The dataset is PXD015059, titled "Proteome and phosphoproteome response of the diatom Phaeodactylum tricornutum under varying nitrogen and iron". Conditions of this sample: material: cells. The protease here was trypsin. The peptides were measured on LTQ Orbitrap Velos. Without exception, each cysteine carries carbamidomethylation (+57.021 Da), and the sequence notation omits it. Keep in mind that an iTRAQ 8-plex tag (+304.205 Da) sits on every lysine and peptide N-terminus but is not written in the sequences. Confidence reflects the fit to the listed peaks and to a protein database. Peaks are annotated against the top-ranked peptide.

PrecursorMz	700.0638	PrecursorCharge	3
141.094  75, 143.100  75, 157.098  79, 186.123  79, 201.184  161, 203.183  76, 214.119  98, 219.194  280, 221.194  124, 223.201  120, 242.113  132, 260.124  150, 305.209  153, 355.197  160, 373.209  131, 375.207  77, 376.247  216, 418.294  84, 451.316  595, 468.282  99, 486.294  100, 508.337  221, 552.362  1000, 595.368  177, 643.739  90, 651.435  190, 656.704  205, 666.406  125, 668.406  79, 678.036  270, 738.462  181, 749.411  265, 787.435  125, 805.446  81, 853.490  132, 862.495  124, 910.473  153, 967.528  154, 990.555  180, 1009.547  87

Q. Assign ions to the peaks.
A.
451.316  y_1
508.337  y_2
595.368  y_3
666.406  y_4
910.473  y_6
1009.547  y_7
376.247  b_1
749.411  b_4
862.495  b_5
990.555  b_6
305.209  intact tag

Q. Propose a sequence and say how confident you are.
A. APFEIQVVDEASGK [near certain, 99%]

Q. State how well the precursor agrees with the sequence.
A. Error in ppm: +6.1 (calculated m/z 700.0595).

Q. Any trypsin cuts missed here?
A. Missed cleavages: none.

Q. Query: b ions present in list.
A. b1, b4, b5 and b6.